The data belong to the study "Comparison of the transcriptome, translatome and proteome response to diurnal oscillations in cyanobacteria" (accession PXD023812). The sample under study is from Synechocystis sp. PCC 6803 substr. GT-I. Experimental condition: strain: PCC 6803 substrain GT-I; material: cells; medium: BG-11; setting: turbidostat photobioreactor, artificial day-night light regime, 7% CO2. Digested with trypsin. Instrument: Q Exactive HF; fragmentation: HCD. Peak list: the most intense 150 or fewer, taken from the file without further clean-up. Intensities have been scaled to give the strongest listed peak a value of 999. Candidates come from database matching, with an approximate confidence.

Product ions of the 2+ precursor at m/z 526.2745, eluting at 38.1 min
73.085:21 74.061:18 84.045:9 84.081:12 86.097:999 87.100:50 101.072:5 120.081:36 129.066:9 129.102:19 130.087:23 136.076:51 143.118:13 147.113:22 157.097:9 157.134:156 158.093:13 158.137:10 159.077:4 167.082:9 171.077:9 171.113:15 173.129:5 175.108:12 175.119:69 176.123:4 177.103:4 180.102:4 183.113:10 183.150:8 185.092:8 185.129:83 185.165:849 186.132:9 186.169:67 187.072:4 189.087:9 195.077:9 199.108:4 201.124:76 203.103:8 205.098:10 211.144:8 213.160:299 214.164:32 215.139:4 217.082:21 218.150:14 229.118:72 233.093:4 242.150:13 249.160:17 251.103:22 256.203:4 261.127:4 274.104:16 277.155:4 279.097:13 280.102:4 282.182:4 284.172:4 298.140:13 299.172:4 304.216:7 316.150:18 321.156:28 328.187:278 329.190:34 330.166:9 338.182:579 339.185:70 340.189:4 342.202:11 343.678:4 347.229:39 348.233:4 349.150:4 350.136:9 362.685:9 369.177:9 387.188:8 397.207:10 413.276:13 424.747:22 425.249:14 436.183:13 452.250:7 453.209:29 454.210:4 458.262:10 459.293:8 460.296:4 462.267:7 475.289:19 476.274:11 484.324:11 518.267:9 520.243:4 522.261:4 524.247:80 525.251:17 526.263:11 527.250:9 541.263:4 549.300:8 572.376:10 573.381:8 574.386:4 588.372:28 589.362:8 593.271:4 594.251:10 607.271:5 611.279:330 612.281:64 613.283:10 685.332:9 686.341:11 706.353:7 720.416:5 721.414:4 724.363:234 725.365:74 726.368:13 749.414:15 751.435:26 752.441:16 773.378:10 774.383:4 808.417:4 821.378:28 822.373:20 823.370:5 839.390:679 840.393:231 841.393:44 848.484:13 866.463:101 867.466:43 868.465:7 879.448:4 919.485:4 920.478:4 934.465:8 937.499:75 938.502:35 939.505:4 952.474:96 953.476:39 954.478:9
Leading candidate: VLDLSADYR
Probability: 99%
Modifications: none | Monoisotopic mass: 1050.5346 Da | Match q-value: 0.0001 | Source protein: N-acetyl-gamma-glutamyl-phosphate reductase (argC, P54899) | Residues: 99-107
Ion assignments: Imm-L/I (86.10) | a2 (185.17) | y7 (839.39) | y2 (338.18) | y5 (611.28) | b2 (213.16) | b3 (328.19) | y6 (724.36) | y7 M+1 (840.39) | y8 (952.47) | y4 (524.25) | internal-LS (201.12) | y6 M+1 (725.37) | internal-LD (229.12) | y2 M+1 (339.19) | y1 (175.12) | a2 M+1 (186.17) | y5 M+1 (612.28) | Imm-Y (136.08) | Imm-L/I M+1 (87.10) | y7 M+2 (841.39) | y8 M+1 (953.48) | b3 M+1 (329.19) | b2 M+1 (214.16) | y3 (453.21) | y2-17 (321.16) | y7-18 (821.38) | internal-DY-28 (251.10) | internal-DLS (316.15) | y4 M+1 (525.25) | internal-SAD (274.10) | y6 M+2 (726.37) | internal-DLS-18 (298.14) | internal-DY (279.10) | y1-17 (158.09) | y3-17 (436.18) | internal-LDL (342.20) | y5 M+2 (613.28) | internal-LS-18 (183.11) | y5-17 (594.25) | y8 M+2 (954.48) | y6^2 (362.69) | internal-ADY (350.14) | y8-18 (934.47) | y6-18 (706.35) | internal-LS-28 (173.13) | y3 M+1 (454.21) | y2 M+2 (340.19) | y1 M+1 (176.12) | internal-SA (159.08) | y5-18 (593.27) | internal-AD (187.07) | internal-DY M+1 (280.10)
Likely also present: TTPSIVGFTK [z=2] - y1 (147.11) | b2 (203.10) | b4 (387.19) | y4 (452.25) | y7 (751.44) | y8 (848.48)